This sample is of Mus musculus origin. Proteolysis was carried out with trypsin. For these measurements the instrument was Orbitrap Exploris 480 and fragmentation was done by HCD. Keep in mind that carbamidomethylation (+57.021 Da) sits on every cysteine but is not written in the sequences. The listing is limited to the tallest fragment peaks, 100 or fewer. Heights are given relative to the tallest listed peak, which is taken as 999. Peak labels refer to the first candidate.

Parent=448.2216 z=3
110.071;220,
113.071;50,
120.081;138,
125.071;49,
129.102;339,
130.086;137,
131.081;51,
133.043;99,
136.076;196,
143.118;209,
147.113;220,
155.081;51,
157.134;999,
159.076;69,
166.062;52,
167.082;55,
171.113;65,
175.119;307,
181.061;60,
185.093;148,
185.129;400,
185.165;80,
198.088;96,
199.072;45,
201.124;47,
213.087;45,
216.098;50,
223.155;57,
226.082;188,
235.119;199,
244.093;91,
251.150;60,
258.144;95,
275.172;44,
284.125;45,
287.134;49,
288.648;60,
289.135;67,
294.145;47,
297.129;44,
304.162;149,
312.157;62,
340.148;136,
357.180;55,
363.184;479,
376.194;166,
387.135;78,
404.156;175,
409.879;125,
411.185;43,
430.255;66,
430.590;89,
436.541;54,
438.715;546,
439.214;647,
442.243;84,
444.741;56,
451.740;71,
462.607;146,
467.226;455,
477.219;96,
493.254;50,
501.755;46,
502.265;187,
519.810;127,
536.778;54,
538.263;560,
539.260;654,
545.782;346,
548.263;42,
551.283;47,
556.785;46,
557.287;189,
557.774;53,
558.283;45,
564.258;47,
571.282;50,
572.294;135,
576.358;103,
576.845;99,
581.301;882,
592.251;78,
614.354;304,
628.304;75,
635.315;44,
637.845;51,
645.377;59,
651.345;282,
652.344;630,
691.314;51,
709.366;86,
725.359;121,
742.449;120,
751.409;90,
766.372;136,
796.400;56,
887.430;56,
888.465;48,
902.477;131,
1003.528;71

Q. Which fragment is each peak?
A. 539.260 = y4; 652.344 = y5; 175.119 = y1; 110.071 = Imm-H; 136.076 = Imm-Y; 557.287 = y9-NH3^2; 376.194 = y3; 185.093 = a2; 409.879 = y10^3; 751.409 = y6; 592.251 = b5; 444.741 = y7^2; 691.314 = b6; 493.254 = y8-NH3^2; 888.465 = y7; 556.785 = y9-H2O^2; 501.755 = y8^2; 213.087 = b2; 635.315 = y5-NH3

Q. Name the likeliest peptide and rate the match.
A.
1. DPQNHVLYSNR | 0.99